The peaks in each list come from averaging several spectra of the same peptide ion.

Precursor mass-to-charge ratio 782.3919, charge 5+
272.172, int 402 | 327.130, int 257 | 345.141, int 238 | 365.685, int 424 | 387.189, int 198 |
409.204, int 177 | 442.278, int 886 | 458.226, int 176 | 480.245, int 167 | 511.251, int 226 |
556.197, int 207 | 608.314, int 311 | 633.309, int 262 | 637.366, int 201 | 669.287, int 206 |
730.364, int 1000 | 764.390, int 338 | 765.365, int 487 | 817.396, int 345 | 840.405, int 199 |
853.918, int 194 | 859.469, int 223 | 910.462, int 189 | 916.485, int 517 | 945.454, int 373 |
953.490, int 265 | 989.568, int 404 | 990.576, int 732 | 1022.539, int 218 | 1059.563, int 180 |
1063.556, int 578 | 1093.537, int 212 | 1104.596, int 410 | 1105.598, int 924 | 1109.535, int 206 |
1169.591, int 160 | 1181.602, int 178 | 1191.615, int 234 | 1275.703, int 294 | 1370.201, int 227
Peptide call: SLSN[Deamidated]SAATLWHPEAHFDWVRPGIILYGASPSGQWR - low, 60%; alternatively other - low, 40%
Fragment assignments: internal N[Deamidated]SAA = 345.141, y6++ = 365.685, y7++ = 409.204, y5+ = 633.309, y6+ = 730.364, y7+ = 817.396, y9+ = 945.454, y24++ = 1370.201

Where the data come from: The sample under study is from Escherichia coli. Ion dissociation was performed by HCD.